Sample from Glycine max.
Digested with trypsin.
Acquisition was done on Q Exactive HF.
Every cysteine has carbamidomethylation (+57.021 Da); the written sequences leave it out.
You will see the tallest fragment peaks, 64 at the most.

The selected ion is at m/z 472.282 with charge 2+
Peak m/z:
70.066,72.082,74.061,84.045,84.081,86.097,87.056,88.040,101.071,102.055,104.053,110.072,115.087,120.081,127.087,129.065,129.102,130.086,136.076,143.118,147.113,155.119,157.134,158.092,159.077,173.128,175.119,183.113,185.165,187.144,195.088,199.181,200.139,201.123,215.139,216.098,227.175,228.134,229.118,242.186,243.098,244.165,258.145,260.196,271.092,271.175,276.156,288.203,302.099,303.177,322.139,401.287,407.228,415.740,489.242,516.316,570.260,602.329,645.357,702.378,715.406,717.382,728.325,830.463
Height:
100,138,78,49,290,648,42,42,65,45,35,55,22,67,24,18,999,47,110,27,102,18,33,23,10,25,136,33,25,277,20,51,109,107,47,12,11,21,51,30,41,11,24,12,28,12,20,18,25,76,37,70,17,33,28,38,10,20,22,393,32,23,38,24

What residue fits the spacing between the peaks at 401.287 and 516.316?
The observed gap, 115.029, agrees with the residue mass of aspartate (D), 115.027.

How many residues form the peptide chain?
The peptide is 8 residues long.

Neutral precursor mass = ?
942.549 Da = 2 × (m/z − 1.00728).

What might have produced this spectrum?
LKGEDLLR
Match probability: 99%
Competing matches: none

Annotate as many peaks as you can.
175.12: y(1)
288.20: y(2)
401.29: y(3)
516.32: y(4)
645.36: y(5)
702.38: y(6)
415.74: y(7)^2
242.19: b(2)
158.09: y(1)-17
271.18: y(2)-17
407.23: y(7)-17^2
302.10: internal GED
84.05: imm(E-18)
84.08: imm(K-17)
86.10: imm(L/I)
88.04: imm(D)
102.06: imm(E)

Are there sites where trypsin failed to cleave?
The chain stayed uncut after K2, which makes 1.

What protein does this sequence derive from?
NADH:ubiquinone oxidoreductase intermediate-associated protein 30 domain-containing protein (LOC100500578, K7KQJ6), residues 487 to 494; it is shared, with other genes numbering 2.

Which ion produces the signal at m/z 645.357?
Identity of m/z 645.357: y(5) - the last 5 residues (EDLLR), charge 1+.

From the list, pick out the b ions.
b2.